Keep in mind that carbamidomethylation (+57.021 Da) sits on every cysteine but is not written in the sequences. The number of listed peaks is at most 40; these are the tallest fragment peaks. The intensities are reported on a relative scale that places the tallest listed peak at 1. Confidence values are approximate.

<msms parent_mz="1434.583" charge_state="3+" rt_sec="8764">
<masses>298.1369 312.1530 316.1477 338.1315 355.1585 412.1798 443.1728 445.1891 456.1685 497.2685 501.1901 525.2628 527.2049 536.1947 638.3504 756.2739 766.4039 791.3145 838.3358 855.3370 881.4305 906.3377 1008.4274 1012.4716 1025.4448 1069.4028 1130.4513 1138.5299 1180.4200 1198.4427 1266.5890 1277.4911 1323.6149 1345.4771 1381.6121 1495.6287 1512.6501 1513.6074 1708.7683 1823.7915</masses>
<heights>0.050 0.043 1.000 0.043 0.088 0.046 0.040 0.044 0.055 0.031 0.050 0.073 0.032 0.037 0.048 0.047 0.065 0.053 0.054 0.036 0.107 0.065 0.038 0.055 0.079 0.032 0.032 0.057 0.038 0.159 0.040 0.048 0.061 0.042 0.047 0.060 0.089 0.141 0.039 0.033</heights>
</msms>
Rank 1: NEEGAPQEGILQDMPVDPDNEAYEM(ox)PSEEGYQDYEPEA
Posterior probability: 90%
Also possible: -
PTMs: oxidation on M25
Formula: C181H261N43O75S2
Calculated monoisotopic mass: 4300.7373 Da
Intensity explained: 65%
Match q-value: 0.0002
From protein: Alpha-synuclein (SNCA, P61143)
Protein positions: 103-140
Protein's organism: Macaca mulatta
Measured neutral mass: 4300.727 Da
Residues the ladder does not order: N1-A5, P6-E8, G9-I10, P15-V16, P18-Y34, P36-A38
Peaks accounted for: 316.1477 y3; 1512.6501 b14; 355.1585 PQE internal; 1025.4448 b10; 525.2628 PQEGI internal; 1495.6287 b14-NH3; 1138.5299 b11; 456.1685 PDNE internal; 501.1901 b5; 298.1369 y3-H2O; 1381.6121 b13; 412.1798 PQEG internal; 445.1891 y4; 312.1530 PVD internal; 443.1728 PSEE internal; 1266.5890 b12; 1708.7683 b16; 1008.4274 b10-NH3; 536.1947 QDYE internal; 855.3370 b8; 1823.7915 b17; 527.2049 PDNEA internal

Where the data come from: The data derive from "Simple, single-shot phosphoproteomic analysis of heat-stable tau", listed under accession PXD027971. Species listed for the study: Macaca mulatta and Rattus norvegicus. Experimental condition: material: dorsolateral prefrontal cortex; time: 15.5 years of age; age group: young; extract: heat-stable fraction, TiO2 phosphopeptide enrichment. The peptides result from digestion with trypsin. The data come from Q Exactive.